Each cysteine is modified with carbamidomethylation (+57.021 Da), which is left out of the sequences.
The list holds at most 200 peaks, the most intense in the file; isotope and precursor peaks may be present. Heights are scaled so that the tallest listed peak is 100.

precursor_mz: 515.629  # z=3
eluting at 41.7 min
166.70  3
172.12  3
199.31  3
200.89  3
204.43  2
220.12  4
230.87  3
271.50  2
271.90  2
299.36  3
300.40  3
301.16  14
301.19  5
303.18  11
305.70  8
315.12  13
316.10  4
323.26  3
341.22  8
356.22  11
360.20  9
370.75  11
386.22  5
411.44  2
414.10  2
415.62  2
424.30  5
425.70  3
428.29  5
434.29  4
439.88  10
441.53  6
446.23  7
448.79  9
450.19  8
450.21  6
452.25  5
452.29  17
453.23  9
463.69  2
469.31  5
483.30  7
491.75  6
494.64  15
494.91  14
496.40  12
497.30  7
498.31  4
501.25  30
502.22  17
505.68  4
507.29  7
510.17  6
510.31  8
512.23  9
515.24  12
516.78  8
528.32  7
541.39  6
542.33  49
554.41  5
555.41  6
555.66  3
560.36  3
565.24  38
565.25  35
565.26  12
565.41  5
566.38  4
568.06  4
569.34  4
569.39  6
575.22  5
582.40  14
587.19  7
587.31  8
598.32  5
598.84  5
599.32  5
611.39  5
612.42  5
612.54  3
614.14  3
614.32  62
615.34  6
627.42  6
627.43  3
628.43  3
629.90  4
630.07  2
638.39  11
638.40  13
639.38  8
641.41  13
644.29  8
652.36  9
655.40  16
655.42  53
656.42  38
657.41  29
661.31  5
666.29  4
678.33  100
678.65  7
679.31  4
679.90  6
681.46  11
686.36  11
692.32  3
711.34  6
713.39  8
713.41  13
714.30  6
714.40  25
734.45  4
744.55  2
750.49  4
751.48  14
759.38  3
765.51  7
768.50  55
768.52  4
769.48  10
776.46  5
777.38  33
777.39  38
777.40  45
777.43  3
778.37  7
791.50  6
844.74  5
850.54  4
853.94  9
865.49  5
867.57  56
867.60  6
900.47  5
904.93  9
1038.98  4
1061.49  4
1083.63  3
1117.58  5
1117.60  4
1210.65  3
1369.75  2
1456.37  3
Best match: SVIKNIIVLDM[Oxidation]AGR
Probability correct: 90%
Lower-ranked matches: none in contention
Mods: oxidation on M11
Elemental formula: C67H121N19O20S
Bonds covered: 9 of 13
Measured neutral mass: 1543.865 Da
Residues the ladder does not order: S1-V2, I3-K4, A12-R14
Assignments: y3 303.18, int(NII) 341.22, b4 428.29, b8^2 434.29, y4 450.21, b5 542.33, y5 565.24, y6-64 614.32, a6 627.42, b6-17 638.39, b6 655.42, b6 13C 656.42, b6 13C2 657.41, y6 678.33, y12^2 679.90, b7-18 750.49, b7-17 751.48, y7-18 759.38, b7 768.50, y7 777.39, b8-17 850.54, b8 867.57, y10 1117.60

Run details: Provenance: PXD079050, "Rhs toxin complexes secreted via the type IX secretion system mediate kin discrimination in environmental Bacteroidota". Sampled organism(s): Chryseobacterium nematophagum. The sample: material: culture supernatant (secreted proteins); genotype: wild type; time: overnight culture; extract: TCA precipitation. Cleavage enzyme: trypsin. Tandem mass spectra were obtained on timsTOF HT.